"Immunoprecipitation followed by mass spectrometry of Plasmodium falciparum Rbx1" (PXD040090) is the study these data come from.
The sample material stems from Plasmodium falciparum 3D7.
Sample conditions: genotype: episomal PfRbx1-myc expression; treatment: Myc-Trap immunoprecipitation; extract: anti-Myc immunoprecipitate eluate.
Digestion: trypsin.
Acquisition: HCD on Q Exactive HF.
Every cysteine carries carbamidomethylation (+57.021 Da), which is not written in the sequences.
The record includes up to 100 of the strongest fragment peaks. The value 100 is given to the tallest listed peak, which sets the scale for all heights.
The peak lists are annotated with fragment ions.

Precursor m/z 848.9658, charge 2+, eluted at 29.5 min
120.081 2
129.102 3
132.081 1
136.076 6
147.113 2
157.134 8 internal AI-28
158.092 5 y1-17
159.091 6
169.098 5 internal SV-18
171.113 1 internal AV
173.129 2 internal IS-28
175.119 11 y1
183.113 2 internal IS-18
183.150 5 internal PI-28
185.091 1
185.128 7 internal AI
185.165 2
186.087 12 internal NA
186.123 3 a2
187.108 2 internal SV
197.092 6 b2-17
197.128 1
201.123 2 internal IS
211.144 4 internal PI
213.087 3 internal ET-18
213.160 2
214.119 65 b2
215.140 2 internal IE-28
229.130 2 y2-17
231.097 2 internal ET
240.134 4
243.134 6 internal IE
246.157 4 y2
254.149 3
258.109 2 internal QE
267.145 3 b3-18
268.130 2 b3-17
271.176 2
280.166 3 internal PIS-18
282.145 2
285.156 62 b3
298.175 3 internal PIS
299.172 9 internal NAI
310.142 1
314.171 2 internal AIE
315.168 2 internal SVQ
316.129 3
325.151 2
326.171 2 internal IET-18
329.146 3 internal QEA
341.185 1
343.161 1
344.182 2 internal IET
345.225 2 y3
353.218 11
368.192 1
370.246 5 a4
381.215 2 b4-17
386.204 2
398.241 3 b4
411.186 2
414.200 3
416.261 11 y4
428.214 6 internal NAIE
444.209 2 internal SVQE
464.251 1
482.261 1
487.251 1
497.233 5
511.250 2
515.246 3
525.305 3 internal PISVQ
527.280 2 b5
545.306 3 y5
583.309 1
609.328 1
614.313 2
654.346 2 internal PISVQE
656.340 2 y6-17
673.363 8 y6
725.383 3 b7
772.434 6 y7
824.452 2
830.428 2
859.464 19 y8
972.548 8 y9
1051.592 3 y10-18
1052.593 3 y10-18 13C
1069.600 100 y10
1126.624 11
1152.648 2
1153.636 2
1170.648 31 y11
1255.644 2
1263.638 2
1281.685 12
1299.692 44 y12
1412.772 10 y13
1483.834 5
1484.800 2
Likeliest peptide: VNAIETPISVQEAVAR
Probability correct: 99%
Mods: none
Theoretical neutral mass: 1695.9155 Da
Bonds covered: 14 of 15
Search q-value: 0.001
Protein match: Pyruvate kinase (PF3D7_0626800, C6KTA4)
Protein's organism: Plasmodium falciparum
Cleavage: one end was not made by the enzyme
Order not fixed by the main ion series: V1-N2